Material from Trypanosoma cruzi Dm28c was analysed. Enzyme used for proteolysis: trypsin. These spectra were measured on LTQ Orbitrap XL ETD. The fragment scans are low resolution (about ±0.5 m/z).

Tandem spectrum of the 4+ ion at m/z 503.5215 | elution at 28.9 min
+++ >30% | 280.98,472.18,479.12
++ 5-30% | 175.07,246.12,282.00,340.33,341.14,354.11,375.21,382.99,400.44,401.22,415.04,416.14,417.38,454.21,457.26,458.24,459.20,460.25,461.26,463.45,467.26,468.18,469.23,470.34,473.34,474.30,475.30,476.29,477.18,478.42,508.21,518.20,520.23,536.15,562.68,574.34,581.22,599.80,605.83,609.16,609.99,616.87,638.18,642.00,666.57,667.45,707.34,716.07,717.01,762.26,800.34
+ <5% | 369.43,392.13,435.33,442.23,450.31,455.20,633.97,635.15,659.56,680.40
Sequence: VPEGQKPHC(cam)QGIVVVHAR (confidence 0.99)
Bonds covered: 6 of 17
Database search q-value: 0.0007
From protein: RNA helicase (TCDM_04204, V5B1V6)
Location: 102-119
Precursor neutral mass: 2010.057 Da
Order not fixed by the main ion series: V1-P2, E3-K6, P7-I12, V14-H16
Peak assignments: 175.07 [y1]; 246.12 [y2]; 382.99 [y3 or b4]; 458.24 [y12+++]; 508.21 [b9-H2O++]; 581.22 [y5]; 605.83 [y16+++]; 638.18 [y11++ or y17+++]; 666.57 [b12++]; 680.40 [y6]; 716.07 [b13++]